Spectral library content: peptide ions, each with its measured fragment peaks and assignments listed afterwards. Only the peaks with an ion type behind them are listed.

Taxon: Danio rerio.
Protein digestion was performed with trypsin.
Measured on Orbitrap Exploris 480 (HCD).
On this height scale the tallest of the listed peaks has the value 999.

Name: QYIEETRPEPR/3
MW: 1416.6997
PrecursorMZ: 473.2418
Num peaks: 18
129.113 64 immonium R
136.076 311 immonium Y
175.119 155 y1
255.146 98 y2-NH3
264.134 112 a2
272.172 999 y2
274.118 170 b2-H2O
378.211 417 y6++
442.733 313 y7++
467.237 711 p-H2O+++
484.251 98 int. ETRP
498.262 343 y4
507.255 953 y8++
516.239 113 b4-H2O
563.797 763 y9++
564.774 240 b9-H2O++
613.301 90 b10-H2O++
645.332 186 y10++
Probability correct: 99%

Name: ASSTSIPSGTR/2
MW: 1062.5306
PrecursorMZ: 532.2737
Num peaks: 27
131.082 66 a2
141.066 14 b2-H2O
159.077 78 b2
161.092 18 int. ST-CO
171.077 38 int. ST-H2O
173.129 17 int. SI-CO
175.119 56 y1
189.088 23 int. ST
201.123 17 int. SI
228.098 64 b3-H2O
258.109 63 int. SST-H2O
259.141 52 y5++
276.120 11 int. SST
329.147 33 b4-H2O
333.188 11 y3
416.178 37 b5-H2O
420.222 34 y4
434.188 11 b5
499.263 25 y5-H2O
500.248 52 y5-NH3
517.273 999 y5
630.357 148 y6
717.390 279 y7
818.438 123 y8
887.462 13 y9-H2O
905.470 142 y9
992.497 16 y10
Probability correct: 99%

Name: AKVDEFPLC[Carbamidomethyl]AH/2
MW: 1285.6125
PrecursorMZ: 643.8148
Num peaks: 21
110.071 213 immonium H
120.081 144 immonium F
133.043 89 immonium C(cam)
156.077 555 y1
183.114 117 b2-NH3
200.139 553 b2
227.114 156 y2
281.198 154 b3-H2O
299.208 211 b3
371.178 172 int. PLC[Carbamidomethyl]
387.142 251 y3
442.213 152 int. PLC[Carbamidomethyl]A
543.276 81 b5
597.283 999 y5
608.297 138 y10++
690.348 110 b6
744.355 252 y6
855.380 88 y7-H2O
873.392 153 y7
988.421 448 y8
1087.488 468 y9
Probability correct: 99%

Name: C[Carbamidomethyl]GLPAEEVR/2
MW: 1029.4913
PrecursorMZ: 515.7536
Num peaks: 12
133.043 72 a1
175.120 110 y1
190.065 62 a2
218.060 399 b2
274.189 101 y2
303.147 170 a3
331.143 205 b3
350.687 135 y6++
385.221 89 y3-H2O
403.233 200 y3
603.311 89 y5
700.363 999 y6
Probability correct: 99%

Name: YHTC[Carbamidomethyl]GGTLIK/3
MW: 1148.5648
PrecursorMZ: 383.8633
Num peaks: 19
110.071 545 immonium H
129.102 552 y1-H2O
130.086 565 y1-NH3
133.043 175 immonium C(cam)
136.076 999 immonium Y
147.113 960 y1
187.144 177 y3++
260.197 578 y2
273.136 133 a2
301.130 851 b2
373.282 300 y3
402.177 303 b3
474.331 181 y4
513.341 132 y5-H2O
531.354 163 y5
570.360 285 y6-H2O
588.374 209 y6
676.252 126 b6
759.286 110 b7-H2O
Probability correct: 99%